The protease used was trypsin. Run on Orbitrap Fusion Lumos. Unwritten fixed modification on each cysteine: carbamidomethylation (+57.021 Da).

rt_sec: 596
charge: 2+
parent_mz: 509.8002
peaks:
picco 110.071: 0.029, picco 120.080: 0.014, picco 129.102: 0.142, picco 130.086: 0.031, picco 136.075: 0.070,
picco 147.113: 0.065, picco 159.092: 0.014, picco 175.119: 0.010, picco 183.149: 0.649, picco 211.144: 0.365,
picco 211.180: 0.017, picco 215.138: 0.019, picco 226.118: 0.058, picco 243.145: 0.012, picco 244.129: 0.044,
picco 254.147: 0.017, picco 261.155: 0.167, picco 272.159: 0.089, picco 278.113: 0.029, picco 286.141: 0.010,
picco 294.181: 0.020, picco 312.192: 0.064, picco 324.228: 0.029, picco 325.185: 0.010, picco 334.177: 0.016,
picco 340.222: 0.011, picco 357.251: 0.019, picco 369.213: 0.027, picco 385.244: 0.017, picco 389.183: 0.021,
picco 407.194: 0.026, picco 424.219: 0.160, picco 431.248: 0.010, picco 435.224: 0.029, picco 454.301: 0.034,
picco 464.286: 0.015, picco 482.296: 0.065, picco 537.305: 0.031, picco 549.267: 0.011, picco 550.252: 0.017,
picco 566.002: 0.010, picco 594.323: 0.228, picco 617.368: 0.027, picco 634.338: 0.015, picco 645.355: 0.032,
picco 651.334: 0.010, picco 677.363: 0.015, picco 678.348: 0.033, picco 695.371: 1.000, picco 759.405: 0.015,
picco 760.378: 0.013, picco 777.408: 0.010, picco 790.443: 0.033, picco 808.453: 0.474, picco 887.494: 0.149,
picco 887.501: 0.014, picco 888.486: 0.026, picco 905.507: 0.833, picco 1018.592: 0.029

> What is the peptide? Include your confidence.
{"LPITGLYNK": "very strong, 99%"}

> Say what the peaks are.
147.113 = y1; 261.155 = y2; 424.219 = y3; 537.305 = y4; 594.323 = y5; 695.371 = y6; 808.453 = y7; 905.507 = y8; 211.144 = b2; 324.228 = b3; 482.296 = b5; 129.102 = y1-H2O; 130.086 = y1-NH3; 243.145 = y2-H2O; 244.129 = y2-NH3; 407.194 = y3-NH3; 677.363 = y6-H2O; 678.348 = y6-NH3; 790.443 = y7-H2O; 887.501 = y8-H2O; 888.486 = y8-NH3; 464.286 = b5-H2O; 183.149 = a2; 454.301 = a5; 1018.592 = parent; 215.138 = IT internal; 254.147 = ITG-H2O internal; 272.159 = ITG internal; 278.113 = YN internal; 294.181 = PIT-H2O internal; 312.192 = PIT internal; 334.177 = GLY internal; 369.213 = PITG internal; 385.244 = ITGL internal; 435.224 = TGLY internal; 645.355 = PITGLY internal; 136.075 = Imm-Y

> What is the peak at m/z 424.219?
m/z: 424.219 | Ion: y3 | Description: the last 3 residues (YNK), charge 1+

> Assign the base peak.
Peak at m/z 695.371, assigned y6: the last 6 residues (TGLYNK), charge 1+.